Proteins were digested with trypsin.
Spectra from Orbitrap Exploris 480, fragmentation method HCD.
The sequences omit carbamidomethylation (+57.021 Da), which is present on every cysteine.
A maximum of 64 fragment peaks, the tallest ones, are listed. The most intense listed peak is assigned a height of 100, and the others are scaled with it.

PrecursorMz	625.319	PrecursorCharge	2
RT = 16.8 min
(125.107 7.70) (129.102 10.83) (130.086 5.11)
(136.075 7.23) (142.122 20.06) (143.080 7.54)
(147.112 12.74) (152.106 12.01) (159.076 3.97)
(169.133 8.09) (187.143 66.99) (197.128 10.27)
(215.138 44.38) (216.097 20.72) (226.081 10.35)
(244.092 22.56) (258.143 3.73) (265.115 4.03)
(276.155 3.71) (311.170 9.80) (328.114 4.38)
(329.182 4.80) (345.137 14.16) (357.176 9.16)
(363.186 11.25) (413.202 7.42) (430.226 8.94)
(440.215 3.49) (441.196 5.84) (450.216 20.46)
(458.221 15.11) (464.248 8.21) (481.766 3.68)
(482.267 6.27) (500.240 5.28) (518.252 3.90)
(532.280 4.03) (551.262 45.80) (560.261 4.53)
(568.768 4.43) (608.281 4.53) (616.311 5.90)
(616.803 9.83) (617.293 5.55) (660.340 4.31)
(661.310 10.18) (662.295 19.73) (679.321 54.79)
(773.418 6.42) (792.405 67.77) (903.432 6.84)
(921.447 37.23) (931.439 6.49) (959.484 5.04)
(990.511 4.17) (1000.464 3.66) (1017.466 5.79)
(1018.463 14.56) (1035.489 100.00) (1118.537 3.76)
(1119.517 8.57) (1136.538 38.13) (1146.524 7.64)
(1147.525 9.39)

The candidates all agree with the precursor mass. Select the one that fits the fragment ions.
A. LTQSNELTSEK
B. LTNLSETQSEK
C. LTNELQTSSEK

C. How many b and y ions match? 9 for A, 10 for B and 15 for C.

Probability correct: 99%
Ions assigned:
y1+: 147.112
y2+: 276.155
y3+: 363.186
y4+: 450.216
y5+: 551.262
y6+: 679.321
y7+: 792.405
y8+: 921.447
y9+: 1035.489
y9++: 518.252
y10+: 1136.538
y10++: 568.768
b2+: 215.138
b3+: 329.182
b4+: 458.221
y1-H2O+: 129.102
y1-NH3+: 130.086
y2-H2O+: 258.143
y6-H2O+: 661.310
y6-NH3+: 662.295
y8-H2O+: 903.432
y9-H2O+: 1017.466
y9-NH3+: 1018.463
y10-H2O+: 1118.537
y10-NH3+: 1119.517
y10-NH3++: 560.261
b2-H2O+: 197.128
b3-H2O+: 311.170
b4-H2O+: 440.215
b4-NH3+: 441.196
a2+: 187.143
a4+: 430.226
prec-H2O++: 616.311
prec-NH3++: 616.803
internal TN: 216.097
internal NE-H2O: 226.081
internal NE: 244.092
internal TNE: 345.137
internal NEL: 357.176